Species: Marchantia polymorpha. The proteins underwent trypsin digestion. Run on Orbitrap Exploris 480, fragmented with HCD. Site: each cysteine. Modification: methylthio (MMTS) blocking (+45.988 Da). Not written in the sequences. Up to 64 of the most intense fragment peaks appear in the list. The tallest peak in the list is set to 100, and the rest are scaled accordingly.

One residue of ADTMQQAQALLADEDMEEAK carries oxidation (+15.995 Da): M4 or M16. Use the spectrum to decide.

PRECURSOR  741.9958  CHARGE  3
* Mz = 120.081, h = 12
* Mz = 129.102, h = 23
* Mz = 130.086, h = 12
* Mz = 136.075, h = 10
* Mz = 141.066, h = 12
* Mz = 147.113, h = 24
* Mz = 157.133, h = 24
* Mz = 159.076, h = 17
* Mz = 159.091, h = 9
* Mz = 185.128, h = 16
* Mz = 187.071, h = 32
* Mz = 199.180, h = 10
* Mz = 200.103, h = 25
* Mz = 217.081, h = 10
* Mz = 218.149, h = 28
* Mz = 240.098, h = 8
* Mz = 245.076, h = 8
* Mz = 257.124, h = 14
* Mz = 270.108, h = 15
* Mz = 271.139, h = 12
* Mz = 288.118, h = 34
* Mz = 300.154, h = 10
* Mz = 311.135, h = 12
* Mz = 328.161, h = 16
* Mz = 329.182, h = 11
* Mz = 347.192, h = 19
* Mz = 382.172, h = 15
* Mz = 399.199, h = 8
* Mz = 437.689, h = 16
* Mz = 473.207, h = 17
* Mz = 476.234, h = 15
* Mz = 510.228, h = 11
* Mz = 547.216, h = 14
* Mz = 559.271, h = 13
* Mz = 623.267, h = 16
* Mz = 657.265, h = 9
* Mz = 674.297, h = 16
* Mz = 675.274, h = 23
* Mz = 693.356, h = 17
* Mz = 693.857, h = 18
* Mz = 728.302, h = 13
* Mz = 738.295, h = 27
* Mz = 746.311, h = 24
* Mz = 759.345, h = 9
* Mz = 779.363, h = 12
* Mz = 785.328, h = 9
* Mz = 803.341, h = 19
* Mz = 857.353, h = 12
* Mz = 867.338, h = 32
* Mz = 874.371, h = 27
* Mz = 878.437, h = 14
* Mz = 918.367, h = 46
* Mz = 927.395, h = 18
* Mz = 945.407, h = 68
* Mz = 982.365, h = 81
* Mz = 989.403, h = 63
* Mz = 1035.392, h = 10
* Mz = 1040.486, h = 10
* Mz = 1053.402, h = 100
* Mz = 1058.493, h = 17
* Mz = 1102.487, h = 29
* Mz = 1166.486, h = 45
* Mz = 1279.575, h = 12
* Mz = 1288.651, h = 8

Ion(s) b(9) at 945.407, y(8) at 982.365 and y(9) at 1053.402: match for M16, no match for M4. Assigned site M16: ADTMQQAQALLADEDM(ox)EEAK.

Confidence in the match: 0.99
Matched peaks:
- y(1)-H2O, 129.10
- y(1)-NH3, 130.09
- y(1), 147.11
- internal AL-CO, 157.13
- a(2), 159.08
- internal AL, 185.13
- b(2), 187.07
- internal QA, 200.10
- internal DT, 217.08
- y(2), 218.15
- internal DE, 245.08
- internal QQ, 257.12
- b(3)-H2O, 270.11
- internal AQA, 271.14
- b(3), 288.12
- internal LAD, 300.15
- internal QQA, 328.16
- y(3)-H2O, 329.18
- y(3), 347.19
- internal QAQA, 399.20
- y(4), 476.23
- b(5), 547.22
- y(5)-CH4SO, 559.27
- y(5), 623.27
- b(6)-H2O, 657.27
- y(6)-CH4SO, 674.30
- b(6), 675.27
- b(7)-H2O, 728.30
- y(6), 738.30
- b(7), 746.31
- y(7)-CH4SO, 803.34
- y(7), 867.34
- b(8), 874.37
- y(8)-CH4SO, 918.37
- b(9)-H2O, 927.40
- b(9), 945.41
- y(8), 982.37
- y(9)-CH4SO, 989.40
- y(9)-H2O, 1035.39
- b(10)-H2O, 1040.49
- y(9), 1053.40
- b(10), 1058.49
- y(10)-CH4SO, 1102.49
- y(10), 1166.49
- y(11), 1279.58